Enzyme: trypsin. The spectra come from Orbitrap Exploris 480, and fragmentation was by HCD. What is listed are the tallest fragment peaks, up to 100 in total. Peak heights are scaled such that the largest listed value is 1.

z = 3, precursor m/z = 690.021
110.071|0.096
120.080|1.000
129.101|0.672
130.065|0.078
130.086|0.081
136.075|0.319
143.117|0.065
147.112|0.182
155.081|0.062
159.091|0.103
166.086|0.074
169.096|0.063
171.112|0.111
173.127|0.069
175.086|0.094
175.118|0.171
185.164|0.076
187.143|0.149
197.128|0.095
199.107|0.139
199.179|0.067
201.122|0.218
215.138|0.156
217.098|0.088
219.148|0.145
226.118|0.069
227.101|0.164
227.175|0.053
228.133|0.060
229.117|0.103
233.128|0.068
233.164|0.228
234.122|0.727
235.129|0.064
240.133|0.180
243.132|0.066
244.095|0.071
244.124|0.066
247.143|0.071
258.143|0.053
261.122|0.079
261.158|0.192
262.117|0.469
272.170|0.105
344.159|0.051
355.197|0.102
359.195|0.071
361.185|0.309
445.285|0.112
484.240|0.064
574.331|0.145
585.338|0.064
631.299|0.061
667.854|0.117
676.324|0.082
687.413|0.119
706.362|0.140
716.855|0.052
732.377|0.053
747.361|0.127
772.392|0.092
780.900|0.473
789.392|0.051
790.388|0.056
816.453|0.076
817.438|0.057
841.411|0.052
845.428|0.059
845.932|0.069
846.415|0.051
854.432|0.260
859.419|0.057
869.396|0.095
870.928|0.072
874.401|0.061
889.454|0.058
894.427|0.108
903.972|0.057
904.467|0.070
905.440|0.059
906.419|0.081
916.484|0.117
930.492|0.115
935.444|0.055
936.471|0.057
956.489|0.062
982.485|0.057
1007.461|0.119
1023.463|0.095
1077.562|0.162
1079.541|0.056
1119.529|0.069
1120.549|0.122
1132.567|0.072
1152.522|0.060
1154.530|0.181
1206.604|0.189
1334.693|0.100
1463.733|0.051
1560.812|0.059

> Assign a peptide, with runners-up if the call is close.
NFVFPEKEFNELEAARK, 99%

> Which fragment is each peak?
[(147.112, "y1"), (445.285, "y4"), (574.331, "y5"), (687.413, "y6"), (816.453, "y7"), (930.492, "y8"), (1077.562, "y9"), (1206.604, "y10"), (1334.693, "y11"), (667.854, "y11^2"), (1463.733, "y12"), (732.377, "y12^2"), (780.900, "y13^2"), (854.432, "y14^2"), (903.972, "y15^2"), (262.117, "b2"), (361.185, "b3"), (129.101, "y1-18"), (130.086, "y1-17"), (772.392, "y13-17^2"), (344.159, "b3-17"), (1120.549, "b9-18"), (234.122, "a2"), (199.107, "int PE-28"), (215.138, "int EL-28"), (219.148, "int FV-28"), (227.101, "int PE"), (240.133, "int EK-18"), (243.132, "int EL"), (247.143, "int FV"), (258.143, "int EK"), (355.197, "int PEK"), (484.240, "int PEKE"), (120.080, "F immonium"), (904.467, "y15^2 iso1")]
Apparently also in the isolation window: DLEEFASAVEDR, charge 2, m/z 690.81; its peaks: y1 175.118, b2 229.117, y6 676.324, y7 747.361, y8 894.427, y9 1023.463